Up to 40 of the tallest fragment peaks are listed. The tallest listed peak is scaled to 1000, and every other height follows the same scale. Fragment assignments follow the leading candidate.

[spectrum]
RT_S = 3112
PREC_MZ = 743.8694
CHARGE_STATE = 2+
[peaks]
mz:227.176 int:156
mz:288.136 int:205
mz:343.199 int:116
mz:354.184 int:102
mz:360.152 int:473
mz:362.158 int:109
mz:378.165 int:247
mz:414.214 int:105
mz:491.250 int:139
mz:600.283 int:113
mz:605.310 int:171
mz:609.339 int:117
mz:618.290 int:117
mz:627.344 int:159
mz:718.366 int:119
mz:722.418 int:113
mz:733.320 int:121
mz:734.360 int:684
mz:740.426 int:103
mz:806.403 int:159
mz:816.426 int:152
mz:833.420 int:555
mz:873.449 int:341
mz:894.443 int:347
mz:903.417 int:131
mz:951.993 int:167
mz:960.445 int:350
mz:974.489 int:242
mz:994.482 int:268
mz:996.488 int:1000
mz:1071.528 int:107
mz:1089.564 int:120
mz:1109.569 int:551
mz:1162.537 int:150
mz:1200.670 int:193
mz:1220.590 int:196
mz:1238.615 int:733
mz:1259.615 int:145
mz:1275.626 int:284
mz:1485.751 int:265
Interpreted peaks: y5 (605.310); y6 (734.360); y7 (833.420); y8 (996.488); y9 (1109.569); y10 (1238.615); b3 (378.165); b4 (491.250); y10-H2O (1220.590); b3-H2O (360.152)
Best match: FTELYVEELESK (99%)
Modified residues: none | Molecular formula: C68H103N13O24 | Calculated mass: 1485.7239 Da | Error: +0.2 ppm | Bond coverage: 6 of 11 | Protein: Midasin (MDN1, Q9NU22) | Location: 902-913 | Order not fixed by the main ion series: F1-T2, E8-K12

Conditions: Sample origin: Homo sapiens. Conditions of this sample: strain: FreeStyle 293-F; material: cells; treatment: glucagon (1-29); dose: 1 µM; time: 10 min. Protein digestion was performed with trypsin.